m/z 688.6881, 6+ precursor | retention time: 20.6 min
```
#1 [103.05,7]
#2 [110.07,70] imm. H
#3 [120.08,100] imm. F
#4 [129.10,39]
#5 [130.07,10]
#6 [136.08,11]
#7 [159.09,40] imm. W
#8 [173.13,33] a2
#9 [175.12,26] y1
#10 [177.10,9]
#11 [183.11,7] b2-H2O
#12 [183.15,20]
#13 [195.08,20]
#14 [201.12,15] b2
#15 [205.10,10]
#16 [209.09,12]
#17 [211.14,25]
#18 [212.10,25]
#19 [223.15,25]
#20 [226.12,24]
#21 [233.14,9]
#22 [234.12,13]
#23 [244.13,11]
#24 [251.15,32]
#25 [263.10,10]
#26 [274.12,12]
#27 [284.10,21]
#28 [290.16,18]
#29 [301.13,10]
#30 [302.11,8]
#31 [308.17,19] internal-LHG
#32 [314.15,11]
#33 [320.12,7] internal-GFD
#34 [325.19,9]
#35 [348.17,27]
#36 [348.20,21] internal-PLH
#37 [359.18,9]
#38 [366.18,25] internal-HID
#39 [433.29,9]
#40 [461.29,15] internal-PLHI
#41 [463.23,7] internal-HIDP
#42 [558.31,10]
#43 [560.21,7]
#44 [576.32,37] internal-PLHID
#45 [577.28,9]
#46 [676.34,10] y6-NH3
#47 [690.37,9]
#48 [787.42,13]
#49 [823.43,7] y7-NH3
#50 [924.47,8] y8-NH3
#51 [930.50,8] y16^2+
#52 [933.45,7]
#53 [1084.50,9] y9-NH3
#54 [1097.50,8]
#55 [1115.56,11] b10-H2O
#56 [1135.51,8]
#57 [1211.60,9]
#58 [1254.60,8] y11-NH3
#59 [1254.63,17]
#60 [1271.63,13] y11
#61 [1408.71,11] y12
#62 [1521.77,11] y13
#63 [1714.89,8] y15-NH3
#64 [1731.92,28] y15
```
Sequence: LSGDWNPLHIDPNFASLAGFDKPILHGLC(+57.02)TFGFSARR, low

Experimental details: The protease here was trypsin. Source instrument: TripleTOF 5600.